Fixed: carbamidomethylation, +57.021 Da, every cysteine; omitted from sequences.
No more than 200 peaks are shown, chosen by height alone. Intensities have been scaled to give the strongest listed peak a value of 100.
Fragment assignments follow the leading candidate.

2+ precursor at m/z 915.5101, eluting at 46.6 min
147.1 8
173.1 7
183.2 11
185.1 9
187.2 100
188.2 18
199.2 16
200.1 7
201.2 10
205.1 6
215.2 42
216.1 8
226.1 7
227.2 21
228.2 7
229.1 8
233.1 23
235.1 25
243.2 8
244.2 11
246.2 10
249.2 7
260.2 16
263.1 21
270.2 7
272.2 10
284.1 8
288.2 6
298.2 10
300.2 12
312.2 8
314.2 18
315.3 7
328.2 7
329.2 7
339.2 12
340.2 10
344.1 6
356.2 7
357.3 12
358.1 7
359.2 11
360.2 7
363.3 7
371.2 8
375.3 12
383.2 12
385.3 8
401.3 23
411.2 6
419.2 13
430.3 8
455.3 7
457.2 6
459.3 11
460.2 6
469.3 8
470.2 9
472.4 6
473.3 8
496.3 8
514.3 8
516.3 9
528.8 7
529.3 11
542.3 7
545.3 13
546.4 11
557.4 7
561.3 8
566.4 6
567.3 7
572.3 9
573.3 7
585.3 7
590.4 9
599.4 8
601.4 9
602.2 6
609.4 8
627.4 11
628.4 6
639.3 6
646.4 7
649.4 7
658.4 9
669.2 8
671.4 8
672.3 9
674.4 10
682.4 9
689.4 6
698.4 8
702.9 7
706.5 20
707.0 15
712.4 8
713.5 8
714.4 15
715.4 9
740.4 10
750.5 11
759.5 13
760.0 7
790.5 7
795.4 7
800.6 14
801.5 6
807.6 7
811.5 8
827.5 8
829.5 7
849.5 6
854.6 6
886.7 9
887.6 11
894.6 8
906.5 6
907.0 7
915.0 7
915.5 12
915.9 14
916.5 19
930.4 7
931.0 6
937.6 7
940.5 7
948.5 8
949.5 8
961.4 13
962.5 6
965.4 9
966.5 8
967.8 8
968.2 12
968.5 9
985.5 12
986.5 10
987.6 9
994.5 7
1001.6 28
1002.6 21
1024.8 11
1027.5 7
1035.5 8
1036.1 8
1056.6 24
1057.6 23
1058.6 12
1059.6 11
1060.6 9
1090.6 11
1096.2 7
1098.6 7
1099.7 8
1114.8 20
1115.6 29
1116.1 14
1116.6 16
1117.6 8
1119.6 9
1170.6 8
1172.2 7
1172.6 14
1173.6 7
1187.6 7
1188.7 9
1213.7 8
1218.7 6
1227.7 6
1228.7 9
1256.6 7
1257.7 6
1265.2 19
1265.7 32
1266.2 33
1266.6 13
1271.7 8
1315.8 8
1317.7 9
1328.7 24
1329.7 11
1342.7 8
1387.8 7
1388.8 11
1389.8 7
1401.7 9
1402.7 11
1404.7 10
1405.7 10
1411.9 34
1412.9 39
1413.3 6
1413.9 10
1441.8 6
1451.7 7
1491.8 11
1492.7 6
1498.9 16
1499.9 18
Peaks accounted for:
m/z 147.1: y1+
m/z 260.2: y2+
m/z 375.3: y3+
m/z 545.3: y5+
m/z 658.4: y6+
m/z 759.5: y7+
m/z 887.6: y8+
m/z 1001.6: y9+
m/z 1114.8: y10+
m/z 1227.7: y11+
m/z 1411.9: y13+
m/z 1498.9: y14+
m/z 233.1: b2+
m/z 419.2: b4+
m/z 516.3: b5+
m/z 829.5: b8+
m/z 1172.6: b11+
m/z 1342.7: b13+
m/z 215.2: b2-H2O+
m/z 314.2: b3-H2O+
m/z 401.3: b4-H2O+
m/z 585.3: b6-H2O+
m/z 698.4: b7-H2O+
m/z 811.5: b8-H2O+
m/z 205.1: a2+
m/z 1002.6: y9+ iso1
m/z 1173.6: b11+ iso1
m/z 1499.9: y14+ iso1
Proposed peptide: MTVSPSLINQTLGLDLK, confident
Modified residues: none
Calculated mass: 1828.9968 Da
Precursor error: +4.8 ppm
Matched intensity: 19%
Bond coverage: 15 of 16
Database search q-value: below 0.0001
Source protein: phenylalanine--tRNA ligase (Nmar_1488, A9A4T0)
Protein positions: 275-291
Taxon: Nitrosopumilus maritimus
Neutral mass: 1829.006 Da

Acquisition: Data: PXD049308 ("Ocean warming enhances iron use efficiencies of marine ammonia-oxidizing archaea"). Source species: Nitrosopumilus maritimus SCM1. Conditions of this sample: strain: SCM1; material: whole cells; medium: trace metal clean medium with 1 mM ammonia. Proteolytic enzyme: trypsin. Mass spectrometer: Orbitrap Fusion. MS2 resolution: low (0.5 m/z tolerance).